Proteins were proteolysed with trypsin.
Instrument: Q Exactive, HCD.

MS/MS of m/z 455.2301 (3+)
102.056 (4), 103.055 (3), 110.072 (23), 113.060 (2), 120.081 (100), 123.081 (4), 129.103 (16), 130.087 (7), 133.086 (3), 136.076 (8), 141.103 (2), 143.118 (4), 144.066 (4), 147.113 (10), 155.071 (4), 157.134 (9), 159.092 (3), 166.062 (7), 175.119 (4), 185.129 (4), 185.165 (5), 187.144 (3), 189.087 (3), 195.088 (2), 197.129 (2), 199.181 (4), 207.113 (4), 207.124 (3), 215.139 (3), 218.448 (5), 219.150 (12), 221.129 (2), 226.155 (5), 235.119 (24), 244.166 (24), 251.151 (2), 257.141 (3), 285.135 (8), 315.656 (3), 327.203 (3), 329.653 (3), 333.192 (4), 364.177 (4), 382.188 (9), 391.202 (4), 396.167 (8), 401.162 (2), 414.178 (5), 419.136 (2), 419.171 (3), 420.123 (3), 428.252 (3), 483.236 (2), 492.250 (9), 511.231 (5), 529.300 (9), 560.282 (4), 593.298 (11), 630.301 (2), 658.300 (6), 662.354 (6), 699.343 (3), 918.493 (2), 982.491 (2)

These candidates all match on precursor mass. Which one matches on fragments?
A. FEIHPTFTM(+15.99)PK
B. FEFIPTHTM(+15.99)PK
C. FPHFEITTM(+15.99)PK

Answer C: FPHFEITTM(+15.99)PK.

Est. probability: 99%
Peaks accounted for: imm E = 102.056, imm H = 110.072, imm F = 120.081, y1-H2O = 129.103, y1-NH3 = 130.087, y1 = 147.113, internal IT-CO = 187.144, internal IT-H2O = 197.129, internal PH-CO = 207.124, internal IT = 215.139, y2-H2O = 226.155, internal PH = 235.119, y2 = 244.166, internal HF-CO = 257.141, internal HF = 285.135, y3-CH4SO = 327.203, b5²⁺ = 329.653, b3-H2O = 364.177, b3 = 382.188, y3 = 391.202, internal HFE-H2O = 396.167, internal HFE = 414.178, y4-CH4SO = 428.252, y8-NH3²⁺ = 483.236, y4 = 492.250, internal PHFE = 511.231, y5-CH4SO = 529.300, y9²⁺ = 560.282, y5 = 593.298, a5 = 630.301, b5 = 658.300, y8-CH4SO = 918.493, y8 = 982.491